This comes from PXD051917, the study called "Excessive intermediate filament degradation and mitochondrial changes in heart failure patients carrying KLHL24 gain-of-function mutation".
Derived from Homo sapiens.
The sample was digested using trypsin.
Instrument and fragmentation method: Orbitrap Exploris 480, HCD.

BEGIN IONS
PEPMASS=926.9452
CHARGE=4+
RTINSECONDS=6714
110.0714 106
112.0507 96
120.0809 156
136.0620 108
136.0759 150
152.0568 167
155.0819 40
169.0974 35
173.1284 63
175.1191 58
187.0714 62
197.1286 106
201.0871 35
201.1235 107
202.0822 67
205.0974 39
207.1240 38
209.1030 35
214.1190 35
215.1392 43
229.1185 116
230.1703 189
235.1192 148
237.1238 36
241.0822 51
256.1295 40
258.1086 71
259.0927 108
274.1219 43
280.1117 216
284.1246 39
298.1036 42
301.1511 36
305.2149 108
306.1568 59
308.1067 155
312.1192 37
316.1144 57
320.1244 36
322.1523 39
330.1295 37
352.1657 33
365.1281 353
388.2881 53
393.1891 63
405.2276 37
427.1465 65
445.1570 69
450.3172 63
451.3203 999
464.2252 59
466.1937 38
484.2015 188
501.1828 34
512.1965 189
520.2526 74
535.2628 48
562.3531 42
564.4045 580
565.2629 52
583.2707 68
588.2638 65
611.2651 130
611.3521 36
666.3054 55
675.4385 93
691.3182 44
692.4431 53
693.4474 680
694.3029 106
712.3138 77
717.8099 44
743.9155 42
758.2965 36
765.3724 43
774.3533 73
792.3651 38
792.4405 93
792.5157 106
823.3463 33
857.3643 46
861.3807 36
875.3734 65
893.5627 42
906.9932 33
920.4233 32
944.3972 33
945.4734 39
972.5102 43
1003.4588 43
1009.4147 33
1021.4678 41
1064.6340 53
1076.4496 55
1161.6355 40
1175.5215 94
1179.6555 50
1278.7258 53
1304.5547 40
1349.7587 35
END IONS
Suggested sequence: C(+57.02)FGFVTYSNVEEADAAMAASPHAVDGNTVELK(+304.21)
ID confidence: 0.99
Mods: carbamidomethylation on C1 and a TMTpro tag on K32 | Intensity explained: 77% | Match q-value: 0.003 | Protein's organism: Homo sapiens | Order not shown by the fragments: C1-F2, S8-N9, E12-A16, A18-S20, G26-N27
Assigned peaks: 451.3203 is y1, 693.4474 is y3, 564.4045 is y2, 365.1281 is b3, 280.1117 is a2, 512.1965 is b4, 484.2015 is a4, 120.0809 is imm. F, 308.1067 is b2, 136.0759 is imm. Y, 235.1192 is PH internal, 611.2651 is b5, 229.1185 is VE internal, 259.0927 is EE internal, 305.2149 is tag ion, 201.1235 is VT internal, 694.3029 is b6-H2O, 110.0714 is imm. H, 792.5157 is y4, 1175.5215 is b10, 792.4405 is y12(2+), 675.4385 is y3-H2O, 712.3138 is b6, 520.2526 is PHAVD internal, 258.1086 is ADA internal, 445.1570 is EEAD internal, 583.2707 is a5, 202.0822 is SN internal, 875.3734 is b7, 173.1284 is VT-CO internal, 393.1891 is ASPH internal, 187.0714 is AD internal, 306.1568 is PHA internal, 316.1144 is EAD internal, 1076.4496 is b9, 1278.7258 is y9, 1064.6340 is y7, 241.0822 is EE-H2O internal, 1179.6555 is y8, 857.3643 is b7-H2O, 972.5102 is y16(2+), 274.1219 is AAM internal, 893.5627 is y5, 743.9155 is y11(2+), 298.1036 is EAD-H2O internal, 1161.6355 is y8-H2O, 1304.5547 is b11, 256.1295 is ASP internal, 205.0974 is FG internal, 322.1523 is SPH internal, 466.1937 is TYSN internal, 207.1240 is PH-CO internal, 405.2276 is PHAV internal, 330.1295 is EEA internal, 312.1192 is EEA-H2O internal, 301.1511 is SNV internal, 201.0871 is EA internal, 209.1030 is HA internal, 214.1190 is NV internal, 1349.7587 is y10, 352.1657 is FGF internal, 906.9932 is y15(2+), 944.3972 is b8-H2O